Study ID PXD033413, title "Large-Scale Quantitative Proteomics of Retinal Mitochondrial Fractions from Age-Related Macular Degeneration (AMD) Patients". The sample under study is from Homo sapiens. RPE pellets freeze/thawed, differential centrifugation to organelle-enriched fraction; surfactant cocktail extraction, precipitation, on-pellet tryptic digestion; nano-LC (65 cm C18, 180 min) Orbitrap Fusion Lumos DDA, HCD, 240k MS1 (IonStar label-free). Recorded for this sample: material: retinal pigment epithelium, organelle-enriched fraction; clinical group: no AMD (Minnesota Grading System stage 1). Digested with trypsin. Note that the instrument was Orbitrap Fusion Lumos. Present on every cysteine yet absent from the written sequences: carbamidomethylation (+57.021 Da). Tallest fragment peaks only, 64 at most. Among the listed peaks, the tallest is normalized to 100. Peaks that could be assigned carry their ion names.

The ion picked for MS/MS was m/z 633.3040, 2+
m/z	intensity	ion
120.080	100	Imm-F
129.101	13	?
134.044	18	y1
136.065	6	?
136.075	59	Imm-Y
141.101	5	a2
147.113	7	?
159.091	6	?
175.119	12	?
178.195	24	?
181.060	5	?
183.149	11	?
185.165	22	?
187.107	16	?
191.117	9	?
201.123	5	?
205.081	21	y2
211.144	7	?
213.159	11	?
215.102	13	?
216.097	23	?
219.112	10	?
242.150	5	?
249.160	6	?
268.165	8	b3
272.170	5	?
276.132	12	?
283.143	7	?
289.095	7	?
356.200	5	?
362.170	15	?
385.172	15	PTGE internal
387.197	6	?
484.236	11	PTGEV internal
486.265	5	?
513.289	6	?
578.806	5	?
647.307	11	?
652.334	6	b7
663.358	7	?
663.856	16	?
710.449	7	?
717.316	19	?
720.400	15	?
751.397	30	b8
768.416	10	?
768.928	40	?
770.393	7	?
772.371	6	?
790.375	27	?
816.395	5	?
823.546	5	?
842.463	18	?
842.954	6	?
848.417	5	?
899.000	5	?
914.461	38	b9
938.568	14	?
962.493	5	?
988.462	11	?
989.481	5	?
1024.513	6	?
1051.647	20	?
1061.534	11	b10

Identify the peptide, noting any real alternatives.
APVPTGEVYFAD
Estimated confidence: high, 99%

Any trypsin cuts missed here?
Missed cleavages: none.

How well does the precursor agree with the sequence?
theoretical_mz=633.3061; error=-3.3 ppm.

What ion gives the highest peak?
The annotation at m/z 120.080 is Imm-F, which stands for the immonium ion of phenylalanine.